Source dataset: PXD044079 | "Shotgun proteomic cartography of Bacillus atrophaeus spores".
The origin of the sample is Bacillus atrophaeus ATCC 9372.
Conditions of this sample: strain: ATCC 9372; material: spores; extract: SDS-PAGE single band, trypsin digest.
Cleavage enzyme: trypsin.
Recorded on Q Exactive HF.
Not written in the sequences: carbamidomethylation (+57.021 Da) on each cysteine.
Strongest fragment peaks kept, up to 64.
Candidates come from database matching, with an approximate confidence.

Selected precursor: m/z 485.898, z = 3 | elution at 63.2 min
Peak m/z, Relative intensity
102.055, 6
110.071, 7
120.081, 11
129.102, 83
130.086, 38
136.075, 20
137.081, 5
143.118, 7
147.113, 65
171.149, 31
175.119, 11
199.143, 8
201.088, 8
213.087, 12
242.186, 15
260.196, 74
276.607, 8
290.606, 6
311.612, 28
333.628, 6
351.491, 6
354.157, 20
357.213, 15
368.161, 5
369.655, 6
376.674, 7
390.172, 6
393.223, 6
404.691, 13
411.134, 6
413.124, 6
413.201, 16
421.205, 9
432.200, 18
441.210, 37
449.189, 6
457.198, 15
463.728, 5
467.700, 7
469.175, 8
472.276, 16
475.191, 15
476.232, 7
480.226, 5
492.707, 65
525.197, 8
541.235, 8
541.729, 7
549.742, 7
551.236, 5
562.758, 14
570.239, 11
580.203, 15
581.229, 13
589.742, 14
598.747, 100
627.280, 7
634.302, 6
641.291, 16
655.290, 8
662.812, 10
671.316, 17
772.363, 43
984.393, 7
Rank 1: GGGQLEEFKPDIK with a calcium ion in place of two protons (+37.947 Da) (unlocalised), 90%
Observed mass: 1454.672 Da
Fragment annotation: Imm-E 102.055; Imm-F 120.081; y1-H2O 129.102; y1-NH3 130.086; y1 147.113; PD internal 213.087; y2-H2O 242.186; y2 260.196; y3-H2O 357.213; y4 472.276; parent-NH3+++ 480.226; b9++ 492.707; b10++ 541.235; b6 580.203; b11-H2O++ 589.742; b11++ 598.747; y10-NH3++ 634.302; b12++ 655.290; y11-NH3++ 662.812; y11++ 671.316